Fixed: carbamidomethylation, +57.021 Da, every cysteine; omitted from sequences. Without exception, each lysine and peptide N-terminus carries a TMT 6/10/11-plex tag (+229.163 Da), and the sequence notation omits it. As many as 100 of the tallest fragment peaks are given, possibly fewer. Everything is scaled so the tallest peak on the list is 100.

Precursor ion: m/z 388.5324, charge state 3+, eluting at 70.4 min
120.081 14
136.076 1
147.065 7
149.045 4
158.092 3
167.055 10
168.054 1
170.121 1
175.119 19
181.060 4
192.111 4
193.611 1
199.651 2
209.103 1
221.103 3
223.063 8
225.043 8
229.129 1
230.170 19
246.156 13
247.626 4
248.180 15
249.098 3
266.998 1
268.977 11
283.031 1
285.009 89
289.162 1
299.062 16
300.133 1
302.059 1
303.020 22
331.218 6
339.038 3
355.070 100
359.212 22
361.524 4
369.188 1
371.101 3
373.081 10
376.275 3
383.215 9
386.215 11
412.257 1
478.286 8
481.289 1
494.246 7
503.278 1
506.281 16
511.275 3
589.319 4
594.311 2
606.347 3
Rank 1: EFM[Oxidation]QHAR
Certainty: firm
Mods: oxidation on M3
Calculated monoisotopic mass: 1162.5756 Da
Bonds covered: 6 of 6
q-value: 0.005
From protein: Large ribosomal subunit protein mL45 (MRPL45, Q9BRJ2)
Taxon: Homo sapiens
Measured neutral mass: 1162.575 Da
Peak identities:
120.081	F immonium
158.092	y1-NH3
175.119	y1
192.111	y3++
229.129	y2-NH3
230.170	whole tag
246.156	y2
247.626	y4-NH3++
331.218	a1
359.212	b1
383.215	y3
478.286	a2
494.246	y4-NH3
506.281	b2
511.275	y4
589.319	b3-CH4SO
594.311	y5-CH4SO

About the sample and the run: Taxon: Homo sapiens. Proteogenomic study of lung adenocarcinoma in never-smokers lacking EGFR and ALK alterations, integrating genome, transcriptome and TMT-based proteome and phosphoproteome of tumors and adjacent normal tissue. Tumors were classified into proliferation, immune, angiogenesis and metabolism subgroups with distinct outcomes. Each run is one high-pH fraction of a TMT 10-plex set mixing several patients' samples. Sample details: material: lung tissue; clinical group: never-smoker lung adenocarcinoma without EGFR or ALK alteration; extract: tryptic peptides, high-pH reversed-phase fraction, global proteome; fraction: 15. The digesting enzyme was trypsin. Acquired on Q Exactive with HCD.